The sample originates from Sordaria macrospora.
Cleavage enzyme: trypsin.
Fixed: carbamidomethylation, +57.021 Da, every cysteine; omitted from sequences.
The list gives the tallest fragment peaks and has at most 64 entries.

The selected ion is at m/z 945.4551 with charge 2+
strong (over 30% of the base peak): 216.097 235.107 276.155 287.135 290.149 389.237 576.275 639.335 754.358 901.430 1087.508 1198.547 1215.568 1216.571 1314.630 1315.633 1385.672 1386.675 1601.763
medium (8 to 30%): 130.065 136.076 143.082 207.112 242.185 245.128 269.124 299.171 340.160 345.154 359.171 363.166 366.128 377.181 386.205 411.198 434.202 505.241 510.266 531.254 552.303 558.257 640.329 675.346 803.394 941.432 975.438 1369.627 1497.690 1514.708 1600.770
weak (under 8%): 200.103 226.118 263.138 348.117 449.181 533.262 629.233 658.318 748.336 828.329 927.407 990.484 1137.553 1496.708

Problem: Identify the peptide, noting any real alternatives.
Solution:
- AAFSQAVQWFDSYLKE	0.99

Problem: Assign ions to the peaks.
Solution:
mz,ion
276.155,y2
389.237,y3
552.303,y4
639.335,y5
754.358,y6
901.430,y7
1087.508,y8
1215.568,y9
1314.630,y10
1385.672,y11
1600.770,y13
143.082,b2
290.149,b3
377.181,b4
505.241,b5
576.275,b6
675.346,b7
1198.547,y9-17
1496.708,y12-17
359.171,b4-18
658.318,b7-17
200.103,int. QA
207.112,int. FS-28
216.097,int. SQ
235.107,int. FS
242.185,int. LK
269.124,int. SQA-18
287.135,int. SQA
299.171,int. QAV
345.154,int. FSQ-18
348.117,int. DSY-18
363.166,int. FSQ
366.128,int. DSY
386.205,int. SQAV
434.202,int. AFSQ
449.181,int. WFD
136.076,imm. Y
1216.571,y9 13C
1315.633,y10 13C
1386.675,y11 13C